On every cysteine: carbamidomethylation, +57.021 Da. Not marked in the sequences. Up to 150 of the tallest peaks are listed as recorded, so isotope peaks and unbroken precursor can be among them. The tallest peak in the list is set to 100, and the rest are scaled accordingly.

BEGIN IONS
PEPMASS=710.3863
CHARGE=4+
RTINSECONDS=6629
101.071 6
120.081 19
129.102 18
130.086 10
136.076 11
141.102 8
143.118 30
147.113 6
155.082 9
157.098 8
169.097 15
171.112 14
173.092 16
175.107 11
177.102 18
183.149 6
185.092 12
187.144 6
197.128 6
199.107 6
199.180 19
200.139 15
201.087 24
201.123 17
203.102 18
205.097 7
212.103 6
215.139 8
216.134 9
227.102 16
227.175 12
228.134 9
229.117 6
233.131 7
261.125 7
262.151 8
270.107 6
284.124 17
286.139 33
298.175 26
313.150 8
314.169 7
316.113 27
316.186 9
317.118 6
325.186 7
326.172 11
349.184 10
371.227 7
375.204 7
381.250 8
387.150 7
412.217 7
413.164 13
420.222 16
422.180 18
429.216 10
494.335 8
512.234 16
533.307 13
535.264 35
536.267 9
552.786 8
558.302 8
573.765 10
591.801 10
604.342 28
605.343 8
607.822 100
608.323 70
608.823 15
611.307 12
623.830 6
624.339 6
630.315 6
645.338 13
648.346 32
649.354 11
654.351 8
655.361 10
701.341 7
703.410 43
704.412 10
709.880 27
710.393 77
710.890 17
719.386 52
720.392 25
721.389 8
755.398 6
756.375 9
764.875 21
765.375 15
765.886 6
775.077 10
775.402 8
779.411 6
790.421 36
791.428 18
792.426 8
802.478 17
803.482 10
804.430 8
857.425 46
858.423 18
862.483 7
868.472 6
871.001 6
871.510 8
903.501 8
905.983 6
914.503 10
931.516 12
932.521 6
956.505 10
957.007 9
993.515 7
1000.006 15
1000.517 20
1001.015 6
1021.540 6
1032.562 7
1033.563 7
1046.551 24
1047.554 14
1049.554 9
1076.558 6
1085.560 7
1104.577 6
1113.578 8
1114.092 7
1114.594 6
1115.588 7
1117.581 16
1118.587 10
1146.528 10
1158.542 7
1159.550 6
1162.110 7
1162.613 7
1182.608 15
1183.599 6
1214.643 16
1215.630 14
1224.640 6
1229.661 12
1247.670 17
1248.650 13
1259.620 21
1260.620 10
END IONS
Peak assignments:
y1 +K: 147.113
y10: 1076.558
y16++: 905.983
y17++ +T: 956.505
y18++ +S: 1000.006
y19++ +V: 1049.554
y21++ +GA: 1113.578
y22++ +P: 1162.110
y22+++: 775.077
b2 +TT: 203.102
b3 +I: 316.186
y1-H2O: 129.102
y1-NH3: 130.086
y21-H2O++: 1104.577
b2-H2O: 185.092
b3-H2O: 298.175
a2: 175.107
imm. Q: 101.071
y17++ isotope: 957.007
y18++ isotope: 1000.517
y18++ 2nd isotope: 1001.015
y22++ isotope: 1162.613
Leading candidate: TTIISPGAVSTELLEHISEKDIQAGTK - 90%
Mods: none
Calculated mass: 2837.5022 Da
Precursor error: +4.9 ppm
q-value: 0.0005
Further peaks fit a co-eluting peptide: GFPADEVVALASSR, charge 2, m/z 709.87; its peaks: b2 205.097, y2 262.151, y3 349.184, y4 420.222, y5 533.307, y6 604.342, y7 703.410, y8 802.478, y9 931.516, y10 1046.551, y11 1117.581, y12 1214.643

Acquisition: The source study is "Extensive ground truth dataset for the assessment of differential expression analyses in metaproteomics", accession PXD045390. A ground-truth metaproteomics dataset built to benchmark statistical methods for differential protein abundance. Six microbes were grown in biological quadruplicate under one or two conditions (temperature, light, medium, or closely related strains) and their peptides were mixed at defined ratios into three background matrices (mouse feces, sterile corn root, gnotobiotic mouse feces), giving 13 mixes of different complexity in quadruplicate; pure cultures were also measured. The peptides result from digestion with trypsin. Fragmentation: HCD; instrument: Orbitrap Exploris 480.